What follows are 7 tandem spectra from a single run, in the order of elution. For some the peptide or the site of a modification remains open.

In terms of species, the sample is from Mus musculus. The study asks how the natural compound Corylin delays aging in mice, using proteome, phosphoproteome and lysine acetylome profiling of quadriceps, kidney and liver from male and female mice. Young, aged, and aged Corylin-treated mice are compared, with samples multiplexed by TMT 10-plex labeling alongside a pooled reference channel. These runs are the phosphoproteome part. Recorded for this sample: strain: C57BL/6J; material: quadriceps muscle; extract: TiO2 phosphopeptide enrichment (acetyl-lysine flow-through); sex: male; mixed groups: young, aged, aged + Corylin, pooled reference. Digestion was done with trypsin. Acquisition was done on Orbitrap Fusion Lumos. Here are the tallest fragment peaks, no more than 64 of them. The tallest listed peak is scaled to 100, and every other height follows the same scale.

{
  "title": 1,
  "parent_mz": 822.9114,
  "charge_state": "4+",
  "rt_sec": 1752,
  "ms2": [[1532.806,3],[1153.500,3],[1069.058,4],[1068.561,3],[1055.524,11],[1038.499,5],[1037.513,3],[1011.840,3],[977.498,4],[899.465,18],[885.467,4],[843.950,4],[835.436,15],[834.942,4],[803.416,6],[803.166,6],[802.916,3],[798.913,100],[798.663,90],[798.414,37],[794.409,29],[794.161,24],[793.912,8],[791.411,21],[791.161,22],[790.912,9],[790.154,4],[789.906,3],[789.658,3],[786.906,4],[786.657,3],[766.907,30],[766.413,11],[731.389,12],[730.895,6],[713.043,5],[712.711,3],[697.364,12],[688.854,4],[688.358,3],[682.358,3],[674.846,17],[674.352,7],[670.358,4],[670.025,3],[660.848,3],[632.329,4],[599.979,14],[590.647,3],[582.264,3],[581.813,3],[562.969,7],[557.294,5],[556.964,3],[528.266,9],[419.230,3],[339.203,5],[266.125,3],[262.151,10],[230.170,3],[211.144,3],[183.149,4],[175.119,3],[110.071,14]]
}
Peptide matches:
  [TMT6plex]-QGHREPVQ[Deamidated]GEIAHQPLQPTGPS[Phospho]SRESR: 60%
  [TMT6plex]-QGHREPVQGEIAHQ[Deamidated]PLQPTGPS[Phospho]SRESR: 10%
Peak annotations (best match): 110.071 = immonium H, 175.119 = y1, 230.170 = cleaved tag, 262.151 = y2, 339.203 = internal-QPL, 419.230 = b5++, 528.266 = y10-H3PO4++, 557.294 = b13+++, 581.813 = b8++, 599.979 = b14+++, 632.329 = b15+++, 670.025 = b16+++, 670.358 = b16+++ 13C, 674.846 = b10++, 697.364 = y13-H3PO4++, 712.711 = b17+++, 713.043 = b17+++ 13C, 731.389 = b11++, 766.907 = b12++, 798.414 = parent-H3PO4++++, 798.663 = parent-H3PO4++++ 13C, 798.913 = parent-H3PO4++++ 13C2, 835.436 = b13++, 899.465 = b14++, 1055.524 = y10-H3PO4, 1068.561 = b17++, 1069.058 = b17++ 13C, 1153.500 = y10, 1532.806 = b12

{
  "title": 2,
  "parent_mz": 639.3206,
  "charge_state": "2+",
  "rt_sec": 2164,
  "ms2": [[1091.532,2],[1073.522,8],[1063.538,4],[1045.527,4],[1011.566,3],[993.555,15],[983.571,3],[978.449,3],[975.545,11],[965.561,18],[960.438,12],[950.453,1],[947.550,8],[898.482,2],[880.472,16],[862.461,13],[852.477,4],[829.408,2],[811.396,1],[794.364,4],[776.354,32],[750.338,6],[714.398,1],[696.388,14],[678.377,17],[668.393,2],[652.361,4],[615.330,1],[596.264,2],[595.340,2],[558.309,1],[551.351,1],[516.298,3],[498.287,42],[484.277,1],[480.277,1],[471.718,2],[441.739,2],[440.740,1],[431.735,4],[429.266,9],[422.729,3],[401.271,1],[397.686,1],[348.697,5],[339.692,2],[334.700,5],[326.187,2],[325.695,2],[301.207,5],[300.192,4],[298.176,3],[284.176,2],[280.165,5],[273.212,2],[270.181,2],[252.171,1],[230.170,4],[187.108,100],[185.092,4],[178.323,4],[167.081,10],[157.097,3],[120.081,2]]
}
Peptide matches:
  [TMT6plex]-AQS[Phospho]PTPSLPA: 99%
Peak annotations: 157.097 = internal-PS-CO, 167.081 = internal-PS-H2O, 185.092 = internal-PS, 187.108 = y2, 230.170 = cleaved tag, 273.212 = a1, 280.165 = internal-PSL-H2O, 298.176 = internal-PSL, 300.192 = y3, 301.207 = b1, 401.271 = a2, 429.266 = b2, 484.277 = y5, 498.287 = b3-H3PO4, 595.340 = b4-H3PO4, 596.264 = b3, 696.388 = b5-H3PO4, 776.354 = b5-H2O, 794.364 = b5, 880.472 = b7-H3PO4, 950.453 = a7, 960.438 = b7-H2O, 978.449 = b7, 993.555 = b8-H3PO4, 1063.538 = a8, 1073.522 = b8-H2O, 1091.532 = b8

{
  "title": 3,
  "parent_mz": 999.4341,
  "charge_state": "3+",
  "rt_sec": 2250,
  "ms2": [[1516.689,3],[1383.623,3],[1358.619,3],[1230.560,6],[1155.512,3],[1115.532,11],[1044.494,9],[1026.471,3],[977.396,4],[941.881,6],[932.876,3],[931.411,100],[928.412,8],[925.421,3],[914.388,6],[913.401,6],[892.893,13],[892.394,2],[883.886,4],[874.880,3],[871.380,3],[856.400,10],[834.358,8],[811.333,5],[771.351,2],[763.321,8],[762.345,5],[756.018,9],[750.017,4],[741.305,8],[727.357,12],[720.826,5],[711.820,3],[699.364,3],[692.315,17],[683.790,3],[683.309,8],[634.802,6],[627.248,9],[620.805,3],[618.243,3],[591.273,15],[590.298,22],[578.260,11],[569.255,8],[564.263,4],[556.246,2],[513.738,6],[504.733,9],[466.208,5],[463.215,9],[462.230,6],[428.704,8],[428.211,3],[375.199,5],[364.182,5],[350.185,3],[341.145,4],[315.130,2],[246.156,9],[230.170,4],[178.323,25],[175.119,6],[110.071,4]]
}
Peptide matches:
  [TMT6plex]-TGSDHQST[Phospho]ELDGTQDAIPAGDESEAR: 45%
  [TMT6plex]-TGSDHQSTELDGT[Phospho]QDAIPAGDESEAR: 35%
  [TMT6plex]-TGSDHQS[Phospho]TELDGTQDAIPAGDESEAR: 20%
Peak annotations (best match): 110.071 = immonium H, 175.119 = y1, 230.170 = cleaved tag, 246.156 = y2, 315.130 = internal-QDA, 341.145 = internal-PAGD, 364.182 = b5++, 375.199 = y3, 428.211 = b6++, 462.230 = y4, 463.215 = b7-NH3++, 466.208 = y9++, 590.298 = b4, 591.273 = y5, 618.243 = b9-NH3++, 699.364 = a5, 727.357 = b5, 763.321 = y7, 811.333 = b13-NH3++, 834.358 = y8, 892.394 = b15-H3PO4++, 913.401 = y9-H2O, 914.388 = y9-NH3, 925.421 = b7-NH3, 928.412 = y18-H2O++, 931.411 = y9, 932.876 = b15-NH3++, 1044.494 = y10, 1115.532 = y11, 1230.560 = y12, 1358.619 = y13, 1516.689 = y15

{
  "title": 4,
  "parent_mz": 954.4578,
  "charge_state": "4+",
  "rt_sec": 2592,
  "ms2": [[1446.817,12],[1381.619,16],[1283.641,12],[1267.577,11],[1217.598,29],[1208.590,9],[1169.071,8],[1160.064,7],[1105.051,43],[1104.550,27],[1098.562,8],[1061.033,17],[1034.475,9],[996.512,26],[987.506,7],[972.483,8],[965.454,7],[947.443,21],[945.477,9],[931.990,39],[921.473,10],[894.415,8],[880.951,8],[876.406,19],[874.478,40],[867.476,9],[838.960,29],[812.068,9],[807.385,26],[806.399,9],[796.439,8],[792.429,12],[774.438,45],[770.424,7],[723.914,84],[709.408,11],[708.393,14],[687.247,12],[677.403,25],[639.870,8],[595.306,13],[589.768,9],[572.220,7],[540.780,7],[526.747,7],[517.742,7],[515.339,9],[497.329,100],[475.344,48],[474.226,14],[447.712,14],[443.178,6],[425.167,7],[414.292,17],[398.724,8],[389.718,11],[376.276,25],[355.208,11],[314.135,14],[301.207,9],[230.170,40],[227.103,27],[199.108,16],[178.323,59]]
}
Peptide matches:
  [TMT6plex]-ALT[Phospho]PDSASSGANPESQ[Deamidated]EDAETPAK[TMT6plex]EDSDVK[TMT6plex]: 90%
Peak annotations: 199.108 = internal-TP, 227.103 = internal-PE, 230.170 = cleaved tag, 301.207 = b1, 314.135 = internal-PES, 376.276 = y1, 414.292 = b2, 443.178 = internal-PESQ[Deamidated], 475.344 = y2, 497.329 = b3-H3PO4, 572.220 = internal-PESQ[Deamidated]E, 595.306 = b3, 639.870 = y7++, 677.403 = y4, 687.247 = internal-PESQ[Deamidated]ED, 709.408 = b5-H3PO4, 723.914 = y9++, 770.424 = internal-PAK[TMT6plex]ED, 774.438 = y10++, 792.429 = y5, 796.439 = b6-H3PO4, 807.385 = b5, 812.068 = y18+++, 838.960 = y11++, 867.476 = b7-H3PO4, 874.478 = y12++, 876.406 = b6-H2O, 894.415 = b6, 921.473 = y6, 931.990 = y13++, 947.443 = b7-H2O, 965.454 = b7, 987.506 = y14-H2O++, 996.512 = y14++, 1034.475 = b8-H2O, 1061.033 = y15++, 1098.562 = b10-H3PO4, 1104.550 = y16++, 1105.051 = y16++ 13C, 1160.064 = y17-H2O++, 1169.071 = y17++, 1208.590 = y18-H2O++, 1217.598 = y18++, 1267.577 = b11, 1283.641 = b12-H3PO4, 1381.619 = b12, 1446.817 = y9

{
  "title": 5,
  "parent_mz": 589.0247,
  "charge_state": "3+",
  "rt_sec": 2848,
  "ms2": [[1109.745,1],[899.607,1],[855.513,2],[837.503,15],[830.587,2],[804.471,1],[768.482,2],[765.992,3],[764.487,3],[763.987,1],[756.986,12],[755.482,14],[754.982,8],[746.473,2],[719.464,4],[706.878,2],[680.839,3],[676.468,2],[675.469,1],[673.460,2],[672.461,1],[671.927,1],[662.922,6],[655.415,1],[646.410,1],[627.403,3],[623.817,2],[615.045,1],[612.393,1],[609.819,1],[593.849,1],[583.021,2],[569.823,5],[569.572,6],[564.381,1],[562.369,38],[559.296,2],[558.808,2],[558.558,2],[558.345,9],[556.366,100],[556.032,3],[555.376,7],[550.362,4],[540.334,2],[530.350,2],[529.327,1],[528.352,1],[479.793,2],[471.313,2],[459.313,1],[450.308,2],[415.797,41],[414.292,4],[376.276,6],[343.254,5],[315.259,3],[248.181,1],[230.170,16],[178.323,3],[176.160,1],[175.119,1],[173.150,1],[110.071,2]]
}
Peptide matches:
  [TMT6plex]-LAGSPLS[Phospho]PK[TMT6plex]K[TMT6plex]: 99%
Peak annotations: 230.170 = cleaved tag, 315.259 = a1, 343.254 = b1, 376.276 = y1, 414.292 = b2, 415.797 = y3++, 450.308 = y4-H3PO4++, 471.313 = b3, 530.350 = a4, 540.334 = b4-H2O, 555.376 = y6-H3PO4++, 556.366 = parent-H3PO4+++, 558.345 = b4, 583.021 = parent-H2O+++, 627.403 = y8-H3PO4++, 646.410 = b9-H3PO4++, 662.922 = y9-H3PO4++, 768.482 = b6, 830.587 = y3, 837.503 = b7-H3PO4, 899.607 = y4-H3PO4, 1109.745 = y6-H3PO4

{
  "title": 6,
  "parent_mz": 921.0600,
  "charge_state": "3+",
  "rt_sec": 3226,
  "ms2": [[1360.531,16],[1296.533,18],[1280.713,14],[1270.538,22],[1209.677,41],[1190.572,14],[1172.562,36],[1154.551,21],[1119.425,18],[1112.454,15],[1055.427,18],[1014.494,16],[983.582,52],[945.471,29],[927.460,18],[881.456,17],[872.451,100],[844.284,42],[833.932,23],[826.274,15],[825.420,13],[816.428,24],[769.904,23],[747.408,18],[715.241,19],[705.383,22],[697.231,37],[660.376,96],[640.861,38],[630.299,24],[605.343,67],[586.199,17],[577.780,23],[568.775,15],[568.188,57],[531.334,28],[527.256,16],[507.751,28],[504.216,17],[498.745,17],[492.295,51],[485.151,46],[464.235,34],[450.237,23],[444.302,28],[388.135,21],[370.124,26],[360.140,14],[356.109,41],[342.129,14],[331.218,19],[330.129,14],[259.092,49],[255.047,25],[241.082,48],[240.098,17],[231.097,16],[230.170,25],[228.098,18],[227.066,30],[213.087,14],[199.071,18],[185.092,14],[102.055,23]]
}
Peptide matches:
  [TMT6plex]-TLSQ[Deamidated]S[Phospho]SESGTLPSGPPGHTM[Oxidation]EVSC[Methylthio]: 30%
Peak annotations: 102.055 = immonium E, 230.170 = cleaved tag, 255.047 = y2, 331.218 = b1, 444.302 = b2, 531.334 = b3, 660.376 = b4, 816.428 = b6-H3PO4, 945.471 = b7-H3PO4, 1055.427 = y10-CH4SO, 1112.454 = y11-CH4SO, 1119.425 = y10, 1190.572 = b10-H3PO4, 1270.538 = b10-H2O, 1296.533 = y13-CH4SO, 1360.531 = y13

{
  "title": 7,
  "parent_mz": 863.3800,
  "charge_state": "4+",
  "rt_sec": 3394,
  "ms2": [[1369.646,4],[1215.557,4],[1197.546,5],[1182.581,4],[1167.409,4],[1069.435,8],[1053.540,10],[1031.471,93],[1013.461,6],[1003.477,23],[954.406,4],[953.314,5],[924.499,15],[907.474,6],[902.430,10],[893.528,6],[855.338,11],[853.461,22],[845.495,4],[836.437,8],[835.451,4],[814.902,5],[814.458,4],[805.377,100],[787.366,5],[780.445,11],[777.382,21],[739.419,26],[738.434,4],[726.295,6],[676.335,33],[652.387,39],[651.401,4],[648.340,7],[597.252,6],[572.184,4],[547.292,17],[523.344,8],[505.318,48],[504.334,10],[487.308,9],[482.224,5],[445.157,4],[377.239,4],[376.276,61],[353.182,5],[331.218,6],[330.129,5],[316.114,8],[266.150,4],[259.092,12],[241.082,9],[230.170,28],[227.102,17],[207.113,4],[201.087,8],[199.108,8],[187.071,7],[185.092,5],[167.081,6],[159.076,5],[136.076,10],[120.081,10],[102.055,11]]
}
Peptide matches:
  [TMT6plex]-TSEEEPEPSVS[Phospho]ENEEVDAEEANSFQK[TMT6plex] isolated at M+2: 55%
  [TMT6plex]-TSEEEPEPSVSENEEVDAEEANS[Phospho]FQ[Deamidated]K[TMT6plex] isolated at M+1: 15%
  [TMT6plex]-TSEEEPEPSVSEN[Deamidated]EEVDAEEANS[Phospho]FQK[TMT6plex] isolated at M+1: 10%
Peak annotations (best match): 102.055 = immonium E, 120.081 = immonium F, 159.076 = internal-DA-CO, 167.081 = internal-PS-H2O, 185.092 = internal-PS, 187.071 = internal-DA, 199.108 = internal-EP-CO, 201.087 = internal-AE, 227.102 = internal-EP, 230.170 = cleaved tag, 241.082 = internal-EE-H2O, 259.092 = internal-EE, 316.114 = internal-DAE, 330.129 = internal-AEE, 331.218 = b1, 376.276 = y1, 445.157 = internal-DAEE, 487.308 = y2-NH3, 504.334 = y2, 547.292 = b3, 648.340 = a4, 651.401 = y3, 676.335 = b4, 738.434 = y4, 777.382 = a5, 787.366 = b5-H2O, 805.377 = b5, 835.451 = y5-NH3, 902.430 = b6, 1003.477 = a7, 1013.461 = b7-H2O, 1031.471 = b7, 1197.546 = b9-H2O, 1215.557 = b9